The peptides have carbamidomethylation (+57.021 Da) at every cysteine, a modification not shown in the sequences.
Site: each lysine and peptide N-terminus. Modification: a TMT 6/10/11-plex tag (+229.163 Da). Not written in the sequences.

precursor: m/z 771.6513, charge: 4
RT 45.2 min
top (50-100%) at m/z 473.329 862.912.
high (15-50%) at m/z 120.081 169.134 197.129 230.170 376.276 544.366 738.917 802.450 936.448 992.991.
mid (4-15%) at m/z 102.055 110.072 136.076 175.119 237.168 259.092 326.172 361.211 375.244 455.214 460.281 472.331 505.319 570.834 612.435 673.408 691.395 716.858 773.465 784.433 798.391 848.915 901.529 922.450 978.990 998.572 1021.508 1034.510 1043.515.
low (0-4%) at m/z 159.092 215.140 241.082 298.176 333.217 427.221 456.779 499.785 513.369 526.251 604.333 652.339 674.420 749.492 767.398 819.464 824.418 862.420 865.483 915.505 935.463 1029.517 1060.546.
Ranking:
1. MVGSYGPRPEEYEFLTPVEEAPK (0.99)
Modifications: only the fixed ones
Molecular formula: C135[13C]8H217N29[15N]2O42S
Monoisotopic mass: 3082.5727 Da
Error: +1.1 ppm
Explained intensity: 76%
Bond coverage: 17 of 22
Organism: Homo sapiens
Order taken from the database: G3-S4, P7-E10, P17-V18
Annotated peaks:
102.055	Imm-E
120.081	Imm-F
136.076	Imm-Y
169.134	internal-PV-CO
197.129	internal-PV
215.140	internal-LT
230.170	whole tag
237.168	y2 2+
241.082	internal-EE-H2O
259.092	internal-EE
298.176	internal-TPV
326.172	internal-PVE
333.217	a1
361.211	b1
376.276	y1
427.221	internal-TPVE
455.214	internal-PVEE
460.281	b2
473.329	y2
526.251	internal-PVEEA
544.366	y3
604.333	b4
652.339	b10 2+
673.408	y4
716.858	b11 2+
767.398	b5
798.391	b12 2+
802.450	y5
824.418	b6
862.912	b13 2+
936.448	b14 2+
992.991	b15 2+
998.572	y7
1034.510	b16-H2O 2+
1043.515	b16 2+
1060.546	b8-NH3

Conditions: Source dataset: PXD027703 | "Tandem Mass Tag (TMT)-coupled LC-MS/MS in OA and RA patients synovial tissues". The specimen is from Homo sapiens. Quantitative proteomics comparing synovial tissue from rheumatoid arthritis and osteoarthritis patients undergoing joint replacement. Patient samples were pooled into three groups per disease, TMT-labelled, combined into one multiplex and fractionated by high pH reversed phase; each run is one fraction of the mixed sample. Protein digestion was performed with trypsin. The instrument in this experiment was Q Exactive; ions were fragmented by HCD.